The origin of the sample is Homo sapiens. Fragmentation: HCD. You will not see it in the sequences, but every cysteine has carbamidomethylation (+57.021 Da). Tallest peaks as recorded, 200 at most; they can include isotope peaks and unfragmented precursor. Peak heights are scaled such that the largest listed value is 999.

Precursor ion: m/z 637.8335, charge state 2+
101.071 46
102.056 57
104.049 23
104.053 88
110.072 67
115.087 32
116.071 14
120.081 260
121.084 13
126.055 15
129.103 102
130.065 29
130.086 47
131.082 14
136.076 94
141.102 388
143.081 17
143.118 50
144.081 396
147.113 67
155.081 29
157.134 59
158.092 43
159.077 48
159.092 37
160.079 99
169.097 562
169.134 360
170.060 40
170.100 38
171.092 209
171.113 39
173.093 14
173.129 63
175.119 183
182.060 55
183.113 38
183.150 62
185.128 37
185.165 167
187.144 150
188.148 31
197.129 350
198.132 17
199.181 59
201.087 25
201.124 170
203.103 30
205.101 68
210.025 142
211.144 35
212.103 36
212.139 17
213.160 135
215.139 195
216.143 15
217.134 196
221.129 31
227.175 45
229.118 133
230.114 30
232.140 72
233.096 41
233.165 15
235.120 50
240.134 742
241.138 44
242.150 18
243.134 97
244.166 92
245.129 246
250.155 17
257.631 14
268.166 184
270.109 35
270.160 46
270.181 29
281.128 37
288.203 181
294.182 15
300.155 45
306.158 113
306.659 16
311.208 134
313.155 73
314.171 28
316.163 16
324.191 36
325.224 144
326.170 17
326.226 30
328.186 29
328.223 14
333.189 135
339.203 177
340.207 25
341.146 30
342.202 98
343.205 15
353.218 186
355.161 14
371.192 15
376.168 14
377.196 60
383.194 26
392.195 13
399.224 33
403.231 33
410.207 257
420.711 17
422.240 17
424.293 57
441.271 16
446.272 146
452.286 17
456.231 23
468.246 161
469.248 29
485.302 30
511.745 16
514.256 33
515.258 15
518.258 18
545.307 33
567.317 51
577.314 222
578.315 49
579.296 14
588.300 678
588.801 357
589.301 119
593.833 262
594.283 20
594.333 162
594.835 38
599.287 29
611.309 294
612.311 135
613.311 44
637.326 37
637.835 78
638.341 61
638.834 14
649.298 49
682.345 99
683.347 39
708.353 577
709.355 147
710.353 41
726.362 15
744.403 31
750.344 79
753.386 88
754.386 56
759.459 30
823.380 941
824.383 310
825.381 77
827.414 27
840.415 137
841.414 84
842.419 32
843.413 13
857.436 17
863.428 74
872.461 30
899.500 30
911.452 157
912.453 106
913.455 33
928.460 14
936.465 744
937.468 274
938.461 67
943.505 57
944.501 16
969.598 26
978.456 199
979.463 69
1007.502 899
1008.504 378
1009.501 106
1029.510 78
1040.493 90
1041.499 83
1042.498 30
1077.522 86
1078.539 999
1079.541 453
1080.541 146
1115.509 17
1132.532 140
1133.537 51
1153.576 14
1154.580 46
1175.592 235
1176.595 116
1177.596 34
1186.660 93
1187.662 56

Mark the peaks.
- y1+ +R, 175.119
- y2+ +G, 232.140
- y3+ +T, 333.189
- y4+ +L, 446.272
- y5+ +M, 577.314
- y6+ +M, 708.353
- y7+ +D, 823.380
- y8+ +L, 936.465
- y9+ +A, 1007.502
- y10+ +A, 1078.539
- y11+ +P, 1175.592
- y11++, 588.300
- b2+ +VP, 197.129
- b3+ +A, 268.166
- b4+ +A, 339.203
- b5+ +L, 452.286
- b6+ +D, 567.317
- y1-NH3+, 158.092
- y3-NH3+, 316.163
- y11-H2O++, 579.296
- b3-H2O+, 250.155
- a2+, 169.134
- a4+, 311.208
- a5+, 424.293
- precursor++, 637.835
- internal AA-CO, 115.087
- internal TG-CO, 131.082
- internal PA-CO, 141.102
- internal AA, 143.081
- internal AL-CO, 157.134
- internal TG, 159.077
- internal PA, 169.097
- internal AL, 185.128
- internal LT-CO, 187.144
- internal LD-CO, 201.124
- internal LT, 215.139
- internal LD, 229.118
- internal PAA, 240.134
- internal ALD, 300.155
- internal PAAL, 353.218
- internal AALD, 371.192
- internal PAALD, 468.246
- internal PAALDM, 599.287
- M immonium, 104.053
- internal PA iso1, 170.100
- internal LT-CO iso1, 188.148
- b2+ iso1, 198.132
- internal LT iso1, 216.143
- internal PAA iso1, 241.138
- b4+ iso1, 340.207
- internal PAALD iso1, 469.248
- y5+ iso1, 578.315
- y11++ iso1, 588.801
- y11++ iso2, 589.301
- precursor++ iso1, 638.341
- y6+ iso1, 709.355
- y6+ iso2, 710.353
- y7+ iso1, 824.383
- y7+ iso2, 825.381
- y8+ iso1, 937.468
- y9+ iso1, 1008.504
- y9+ iso2, 1009.501
- y10+ iso1, 1079.541
- y10+ iso2, 1080.541
- y11+ iso1, 1176.595
- y11+ iso2, 1177.596

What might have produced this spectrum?
VPAALDMMLTGR [0.99]

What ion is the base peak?
Peak at m/z 1078.539, assigned y10+: the last 10 residues (AALDMMLTGR), charge 1+.